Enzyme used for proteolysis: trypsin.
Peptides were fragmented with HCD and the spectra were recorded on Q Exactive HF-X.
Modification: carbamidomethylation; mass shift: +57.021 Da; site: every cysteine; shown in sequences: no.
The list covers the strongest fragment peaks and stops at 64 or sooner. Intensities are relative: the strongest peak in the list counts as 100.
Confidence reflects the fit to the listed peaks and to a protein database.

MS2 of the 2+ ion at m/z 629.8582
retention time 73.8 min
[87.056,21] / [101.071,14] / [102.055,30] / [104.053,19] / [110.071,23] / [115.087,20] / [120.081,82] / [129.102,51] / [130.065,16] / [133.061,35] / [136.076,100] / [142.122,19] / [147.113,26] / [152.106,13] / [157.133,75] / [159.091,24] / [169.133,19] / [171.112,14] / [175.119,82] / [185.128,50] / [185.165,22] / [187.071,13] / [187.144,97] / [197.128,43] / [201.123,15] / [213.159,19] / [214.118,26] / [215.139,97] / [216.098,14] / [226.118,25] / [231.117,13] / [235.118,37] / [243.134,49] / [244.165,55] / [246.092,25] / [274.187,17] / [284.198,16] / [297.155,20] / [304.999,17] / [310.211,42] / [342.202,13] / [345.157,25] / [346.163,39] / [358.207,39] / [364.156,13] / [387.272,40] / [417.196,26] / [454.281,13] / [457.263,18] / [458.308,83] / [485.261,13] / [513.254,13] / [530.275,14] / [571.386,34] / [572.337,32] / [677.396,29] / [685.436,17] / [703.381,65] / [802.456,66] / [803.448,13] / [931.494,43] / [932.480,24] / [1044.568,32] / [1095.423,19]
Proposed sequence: LTLEVMTLNPK, probability 99%
Mods: none
Mass error: +1.3 ppm
Bonds covered: 8 of 10
Measured neutral mass: 1257.702 Da
Peak identities:
y1	147.11
y2	244.17
y3	358.21
y5	572.34
y6	703.38
y7	802.46
y8	931.49
y9	1044.57
b2	215.14
b4	457.26
y1-H2O	129.10
b2-H2O	197.13
b3-H2O	310.21
a2	187.14
LEV internal	342.20
immonium N	87.06
immonium E	102.06
immonium M	104.05